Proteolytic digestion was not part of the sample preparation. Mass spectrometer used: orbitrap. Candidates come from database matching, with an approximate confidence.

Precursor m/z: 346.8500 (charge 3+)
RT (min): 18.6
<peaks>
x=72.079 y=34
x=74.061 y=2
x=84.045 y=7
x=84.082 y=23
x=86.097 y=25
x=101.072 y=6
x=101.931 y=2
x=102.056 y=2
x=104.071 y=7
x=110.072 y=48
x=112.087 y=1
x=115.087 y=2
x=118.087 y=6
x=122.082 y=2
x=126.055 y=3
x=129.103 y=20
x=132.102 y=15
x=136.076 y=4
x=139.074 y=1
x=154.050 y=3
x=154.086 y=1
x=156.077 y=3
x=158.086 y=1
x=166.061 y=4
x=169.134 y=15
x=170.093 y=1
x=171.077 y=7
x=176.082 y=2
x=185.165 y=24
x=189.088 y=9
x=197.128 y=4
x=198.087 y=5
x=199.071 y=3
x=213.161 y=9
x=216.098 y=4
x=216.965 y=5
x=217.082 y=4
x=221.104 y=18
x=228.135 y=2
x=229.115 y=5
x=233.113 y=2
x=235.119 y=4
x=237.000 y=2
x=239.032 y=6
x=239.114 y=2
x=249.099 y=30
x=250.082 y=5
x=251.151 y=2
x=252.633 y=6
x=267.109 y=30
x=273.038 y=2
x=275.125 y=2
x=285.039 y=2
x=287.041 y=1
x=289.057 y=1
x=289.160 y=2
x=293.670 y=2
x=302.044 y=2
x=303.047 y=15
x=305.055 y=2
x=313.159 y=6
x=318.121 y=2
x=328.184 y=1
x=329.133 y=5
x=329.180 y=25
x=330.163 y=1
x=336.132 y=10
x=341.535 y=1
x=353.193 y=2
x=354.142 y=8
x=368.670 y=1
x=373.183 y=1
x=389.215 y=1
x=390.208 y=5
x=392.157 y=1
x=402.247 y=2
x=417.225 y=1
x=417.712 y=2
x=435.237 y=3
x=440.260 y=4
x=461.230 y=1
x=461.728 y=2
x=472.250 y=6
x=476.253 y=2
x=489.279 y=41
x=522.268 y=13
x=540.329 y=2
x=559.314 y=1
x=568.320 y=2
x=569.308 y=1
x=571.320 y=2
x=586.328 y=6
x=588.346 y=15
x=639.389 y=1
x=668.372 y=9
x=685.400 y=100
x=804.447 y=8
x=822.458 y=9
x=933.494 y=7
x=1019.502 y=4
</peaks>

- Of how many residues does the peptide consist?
  9 residues long.

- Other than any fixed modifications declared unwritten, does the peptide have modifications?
  No modifications to list.

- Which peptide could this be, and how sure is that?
  SEHPVSRQV
P(correct): 0.99

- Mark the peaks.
  V immonium 72.079
E-H2O immonium 84.045
Q immonium 101.072
E immonium 102.056
H immonium 110.072
R-NH3 immonium 112.087
y1 118.087
internal-PV-CO 169.134
a2 189.088
internal-PV 197.128
b2-H2O 199.071
b2 217.082
y2-H2O 228.135
y2-NH3 229.115
internal-HP 235.119
internal-EH-CO 239.114
internal-EH-H2O 249.099
internal-EH 267.109
b3-H2O 336.132
b3 354.142
y3 402.247
internal-PVSR 440.260
b8++ 461.230
y4-NH3 472.250
y8++ 476.253
y4 489.279
internal-PVSRQ 568.320
y5-NH3 571.320
y5 588.346
y6-NH3 668.372
y6 685.400
y7-H2O 804.447
y7 822.458
y8-H2O 933.494

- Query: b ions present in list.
  b2, b3 and b8.

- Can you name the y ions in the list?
  y1, y3, y4, y5, y6, y7 and y8.

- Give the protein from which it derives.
  Autophagy-related protein 2 homolog B (ATG2B, Q96BY7), residues 1634 to 1642.

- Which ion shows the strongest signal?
  The ion y6 gives the peak at m/z 685.400; it corresponds to the last 6 residues (PVSRQV), charge 1+.